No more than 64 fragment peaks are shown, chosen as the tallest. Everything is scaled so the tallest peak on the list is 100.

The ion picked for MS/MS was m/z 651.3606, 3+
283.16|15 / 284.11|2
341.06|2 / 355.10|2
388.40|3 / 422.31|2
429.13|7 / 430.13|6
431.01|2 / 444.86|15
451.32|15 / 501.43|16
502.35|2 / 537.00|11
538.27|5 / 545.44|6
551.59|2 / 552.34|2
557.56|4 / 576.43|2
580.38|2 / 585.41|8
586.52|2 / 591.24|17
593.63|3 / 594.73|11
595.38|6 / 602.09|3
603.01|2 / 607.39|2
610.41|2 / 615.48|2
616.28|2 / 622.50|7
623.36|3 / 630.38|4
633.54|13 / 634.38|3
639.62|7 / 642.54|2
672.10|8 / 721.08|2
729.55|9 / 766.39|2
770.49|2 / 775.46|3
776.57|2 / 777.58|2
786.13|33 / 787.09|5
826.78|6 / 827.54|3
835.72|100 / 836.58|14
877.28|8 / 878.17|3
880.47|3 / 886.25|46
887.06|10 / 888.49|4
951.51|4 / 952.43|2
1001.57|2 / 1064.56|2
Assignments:
  283.16 y2 +TY
  880.47 y8
  951.51 y9 +A
  775.46 b4
  888.49 b5 +L
  444.86 b5 2+
  501.43 b6 2+ +L
  537.00 b7 2+ +A
  622.50 b9 2+ +NG
  672.10 b10 2+ +V
  729.55 b11 2+ +D
  786.13 b12 2+ +L
  835.72 b13 2+ +V
  886.25 b14 2+ +T
  633.54 a3
  776.57 b4 isotope
  952.43 y9 isotope
What it could be:
1) [+304.2071]-VQENLLANGVDLVTY (prob. 90%)
Modifications: a TMTpro tag on the N-terminus
Matched intensity: 59%
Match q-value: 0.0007
Source protein: V-type proton ATPase subunit C 1 (ATP6V1C1, P21283)
Taxon: Homo sapiens
Termini: one end was not made by the enzyme
Residues whose order the peaks leave open: V1-N4, N8-G9

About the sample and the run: The sample was obtained from Homo sapiens. Protease used: trypsin. Fragmentation by CID; spectra measured on Orbitrap Eclipse. Expect fragment mass errors of up to 0.5 m/z.